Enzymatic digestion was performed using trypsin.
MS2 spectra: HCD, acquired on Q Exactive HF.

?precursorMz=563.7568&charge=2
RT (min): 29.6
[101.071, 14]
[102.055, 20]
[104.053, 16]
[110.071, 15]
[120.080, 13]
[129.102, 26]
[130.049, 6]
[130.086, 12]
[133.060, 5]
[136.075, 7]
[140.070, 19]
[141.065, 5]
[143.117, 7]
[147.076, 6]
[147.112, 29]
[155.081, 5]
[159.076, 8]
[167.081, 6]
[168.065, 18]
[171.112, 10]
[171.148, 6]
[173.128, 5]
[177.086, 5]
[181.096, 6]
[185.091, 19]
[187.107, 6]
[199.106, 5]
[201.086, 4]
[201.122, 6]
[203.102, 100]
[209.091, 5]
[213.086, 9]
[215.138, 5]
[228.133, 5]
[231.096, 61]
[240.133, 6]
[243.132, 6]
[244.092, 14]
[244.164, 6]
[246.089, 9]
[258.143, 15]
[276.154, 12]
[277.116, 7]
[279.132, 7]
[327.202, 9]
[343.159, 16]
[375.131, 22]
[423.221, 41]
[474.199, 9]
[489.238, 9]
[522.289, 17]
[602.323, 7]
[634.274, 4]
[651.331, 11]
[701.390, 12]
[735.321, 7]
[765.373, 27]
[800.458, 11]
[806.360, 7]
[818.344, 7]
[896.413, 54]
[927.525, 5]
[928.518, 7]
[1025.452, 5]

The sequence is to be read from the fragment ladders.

Precursor m/z = 563.7568, charge = 2+, neutral mass = 1125.499 Da.

In the y series, reading runs from the C-terminus and begins at water plus a proton (19.018):
y1 147.112: +128.094 = K
y2 276.154: +129.042 = E
y3 423.221: +147.067 = F
y4 522.289: +99.068 = V
y5 651.331: +129.042 = E
y6 765.373: +114.042 = N
y7 896.413: +131.040 = M
y8 1025.452: +129.039 = E
Last y -> MH+ (whole peptide): 101.05 = T

The match is the peptide TEMNEVFEK. Its calculated mass is 1125.501 Da.

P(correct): 99%
What each peak is: imm(E) (102.055) | imm(M) (104.053) | imm(F) (120.080) | y1-H2O (129.102) | y1-NH3 (130.086) | y1 (147.112) | a2 (203.102) | b2-H2O (213.086) | b2 (231.096) | NE internal (244.092) | MN internal (246.089) | y2-H2O (258.143) | y2 (276.154) | FE internal (277.116) | NEV internal (343.159) | EMN internal (375.131) | y3 (423.221) | MNEV internal (474.199) | y4 (522.289) | y5 (651.331) | y6 (765.373) | y7 (896.413) | y8 (1025.452)